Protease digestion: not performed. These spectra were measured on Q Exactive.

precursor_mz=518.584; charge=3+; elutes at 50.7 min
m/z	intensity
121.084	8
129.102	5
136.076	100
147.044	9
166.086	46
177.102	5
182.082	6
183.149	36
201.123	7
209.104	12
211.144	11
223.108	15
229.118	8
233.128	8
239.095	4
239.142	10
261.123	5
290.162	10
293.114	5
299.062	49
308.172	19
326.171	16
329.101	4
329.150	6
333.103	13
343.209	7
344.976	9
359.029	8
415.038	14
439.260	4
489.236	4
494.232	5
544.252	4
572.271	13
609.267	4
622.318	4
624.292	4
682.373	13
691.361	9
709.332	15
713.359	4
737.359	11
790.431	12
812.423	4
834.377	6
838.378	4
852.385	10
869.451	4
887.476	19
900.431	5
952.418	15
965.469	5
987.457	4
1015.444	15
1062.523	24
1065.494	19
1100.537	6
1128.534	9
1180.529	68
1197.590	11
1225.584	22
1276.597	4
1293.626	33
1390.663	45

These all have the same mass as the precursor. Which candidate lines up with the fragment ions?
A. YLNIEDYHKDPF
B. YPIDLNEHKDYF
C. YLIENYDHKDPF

B, i.e. YPIDLNEHKDYF. Matches among the b and y ions: 2 for A, 13 for B and 2 for C.

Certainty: 99%
Fragment annotation:
136.076	imm. Y
1180.529	y9
166.086	y1
1390.663	y11
183.149	int PI-CO
1293.626	y10
1225.584	b10
1065.494	y8
326.171	int PID
952.418	y7
709.332	y5
572.271	y4
1197.590	a10
211.144	int PI
233.128	a2
229.118	int ID
201.123	int ID-CO
329.150	y2
261.123	b2
489.236	b4
544.252	int HKDY
1276.597	y10-NH3
838.378	y6